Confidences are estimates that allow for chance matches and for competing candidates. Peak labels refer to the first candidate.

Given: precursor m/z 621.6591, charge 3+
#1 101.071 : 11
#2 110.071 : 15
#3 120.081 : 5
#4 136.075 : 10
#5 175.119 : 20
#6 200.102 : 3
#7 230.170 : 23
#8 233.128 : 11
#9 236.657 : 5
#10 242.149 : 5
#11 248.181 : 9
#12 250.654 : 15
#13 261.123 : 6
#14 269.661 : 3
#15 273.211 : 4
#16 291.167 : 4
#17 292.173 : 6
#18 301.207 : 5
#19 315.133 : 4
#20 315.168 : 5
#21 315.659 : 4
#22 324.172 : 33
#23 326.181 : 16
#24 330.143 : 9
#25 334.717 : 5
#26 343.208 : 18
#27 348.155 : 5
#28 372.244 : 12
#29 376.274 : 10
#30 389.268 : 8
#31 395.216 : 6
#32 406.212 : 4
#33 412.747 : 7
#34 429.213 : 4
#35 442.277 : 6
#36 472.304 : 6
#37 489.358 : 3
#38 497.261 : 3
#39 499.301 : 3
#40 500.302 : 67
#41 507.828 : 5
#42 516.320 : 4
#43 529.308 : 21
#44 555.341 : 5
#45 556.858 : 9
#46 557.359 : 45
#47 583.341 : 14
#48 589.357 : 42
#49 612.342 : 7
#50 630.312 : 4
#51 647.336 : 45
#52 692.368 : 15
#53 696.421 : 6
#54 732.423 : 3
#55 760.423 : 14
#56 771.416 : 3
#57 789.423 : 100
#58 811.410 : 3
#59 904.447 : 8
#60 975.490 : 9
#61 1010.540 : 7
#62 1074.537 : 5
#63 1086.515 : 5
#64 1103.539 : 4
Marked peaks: imm Q at 101.071; imm Y at 136.075; y1 at 175.119; int AQ at 200.102; whole tag at 230.170; int PY-CO at 233.128; int LQ at 242.149; int PY at 261.123; a1 at 273.211; b1 at 301.207; y3-NH3 at 326.181; int PYS-H2O at 330.143; y3 at 343.208; int PYS at 348.155; b2 at 372.244; y7^2 at 395.216; y4 at 442.277; a3 at 472.304; b3 at 500.302; y5 at 529.308; b4-CH4SO at 583.341; b4-NH3 at 630.312; b4 at 647.336; y6 at 692.368; b5-CH4SO at 696.421; a5 at 732.423; b5 at 760.423; y7-H2O at 771.416; y7 at 789.423; y8 at 904.447; y9 at 975.490; b8-CH4SO at 1010.540; b8 at 1074.537; y10-NH3 at 1086.515; y10 at 1103.539
Possible identities:
1. [TMT6plex]-AAQM[Oxidation]LQADPYSVPAR | near certain, 99%
Calculated mass: 1861.9559 Da
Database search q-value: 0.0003

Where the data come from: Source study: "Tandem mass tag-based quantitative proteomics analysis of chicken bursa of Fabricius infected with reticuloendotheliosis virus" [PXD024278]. Origin (species): Gallus gallus. Sample conditions: strain: specific-pathogen-free chicken; material: bursa of Fabricius; fraction: 5. For digestion, trypsin was used. Which instrument and fragmentation? Q Exactive Plus and HCD.